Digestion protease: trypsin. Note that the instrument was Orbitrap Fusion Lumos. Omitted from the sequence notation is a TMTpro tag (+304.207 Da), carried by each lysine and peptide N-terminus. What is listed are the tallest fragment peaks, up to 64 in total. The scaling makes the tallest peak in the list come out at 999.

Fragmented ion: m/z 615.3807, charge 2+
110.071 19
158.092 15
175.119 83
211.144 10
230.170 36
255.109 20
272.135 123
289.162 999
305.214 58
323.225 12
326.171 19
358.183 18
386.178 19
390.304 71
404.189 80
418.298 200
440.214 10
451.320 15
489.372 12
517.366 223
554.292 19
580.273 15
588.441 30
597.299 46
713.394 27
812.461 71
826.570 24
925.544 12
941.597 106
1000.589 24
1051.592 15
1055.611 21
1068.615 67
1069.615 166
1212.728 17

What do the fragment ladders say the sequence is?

Precursor: m/z 615.3807; charge: 2+; neutral mass: 1228.747 Da.

y-ion series, C-terminus onward, starting at 19.018 (water plus a proton):
y1 175.119: +156.101 = R
y2 289.162: +114.043 = N
y3 404.189: +115.027 = perhaps D
y? 713.394: +309.205 = an unassigned stretch
y? 812.461: +99.067 = V
Spacing between the final y ion and MH+: 417.29 = L/I with the terminal +304.21

The b series is read from the N-terminus and starts from a proton (1.007):
b1 418.298: +417.291 = L/I with the terminal +304.21
b2 517.366: +99.068 = V
b? 826.570: +309.204 = an unassigned stretch
b? 941.597: +115.027 = perhaps D
Difference between MH+ less water and the last b ion: 270.15 = a gap (could be N + R, in either order)

From these steps alone: LV{309.204}{115.027}NR. L stands for leucine or isoleucine, which have the same mass.

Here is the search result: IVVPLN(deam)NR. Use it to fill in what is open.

VPL accounts for the 309.204 gap (calc. 309.205).
N(deam) accounts for the 115.027 gap (calc. 115.027).
The whole peptide comes to 1228.746 Da, against 1228.747 measured.

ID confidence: near certain
Fragment matches:
158.092: y1-NH3
175.119: y1
211.144: internal PL
272.135: y2-NH3
289.162: y2
305.214: whole tag
326.171: internal PLN(deam)
386.178: y3-H2O
390.304: a1
404.189: y3
418.298: b1
440.214: internal PLN(deam)N
489.372: a2
517.366: b2
588.441: a3
597.299: y5-NH3
713.394: y6
812.461: y7
826.570: b5
941.597: b6